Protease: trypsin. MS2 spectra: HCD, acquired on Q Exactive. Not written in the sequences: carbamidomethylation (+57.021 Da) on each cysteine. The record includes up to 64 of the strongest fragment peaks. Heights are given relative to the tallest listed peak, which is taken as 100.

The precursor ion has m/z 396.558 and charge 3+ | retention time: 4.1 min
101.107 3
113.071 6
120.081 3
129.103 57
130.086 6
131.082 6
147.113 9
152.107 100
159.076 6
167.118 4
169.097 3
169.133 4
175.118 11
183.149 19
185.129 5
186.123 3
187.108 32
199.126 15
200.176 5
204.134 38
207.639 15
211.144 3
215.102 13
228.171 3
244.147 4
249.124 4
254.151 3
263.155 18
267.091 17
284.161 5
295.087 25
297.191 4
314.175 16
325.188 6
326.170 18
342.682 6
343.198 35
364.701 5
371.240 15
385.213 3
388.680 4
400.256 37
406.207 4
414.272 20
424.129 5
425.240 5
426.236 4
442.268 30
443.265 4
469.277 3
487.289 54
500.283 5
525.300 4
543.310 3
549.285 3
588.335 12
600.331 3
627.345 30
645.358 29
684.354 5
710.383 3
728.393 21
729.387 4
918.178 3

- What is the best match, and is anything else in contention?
  KVDVTGTSK[+68.0262]GK 99%

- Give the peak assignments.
  m/z 101.107: a1
m/z 129.103: y1-H2O
m/z 130.086: y1-NH3
m/z 131.082: int. TG-CO
m/z 147.113: y1
m/z 159.076: int. TG
m/z 186.123: y2-H2O
m/z 187.108: y2-NH3
m/z 200.176: a2
m/z 204.134: y2
m/z 211.144: b2-NH3
m/z 215.102: int. VD
m/z 228.171: b2
m/z 244.147: y4^2
m/z 254.151: int. K[+68.0262]G
m/z 263.155: b5-H2O^2
m/z 284.161: int. SK[+68.0262]
m/z 314.175: y6-H2O^2
m/z 325.188: b3-H2O
m/z 326.170: b3-NH3
m/z 342.682: b7-NH3^2
m/z 343.198: b3
m/z 364.701: y7-H2O^2
m/z 400.256: y3
m/z 414.272: a4
m/z 425.240: b4-NH3
m/z 442.268: b4
m/z 469.277: y4-H2O
m/z 487.289: y4
m/z 525.300: b5-H2O
m/z 543.310: b5
m/z 588.335: y5
m/z 600.331: b6
m/z 627.345: y6-H2O
m/z 645.358: y6
m/z 684.354: b7-NH3
m/z 728.393: y7-H2O
m/z 729.387: y7-NH3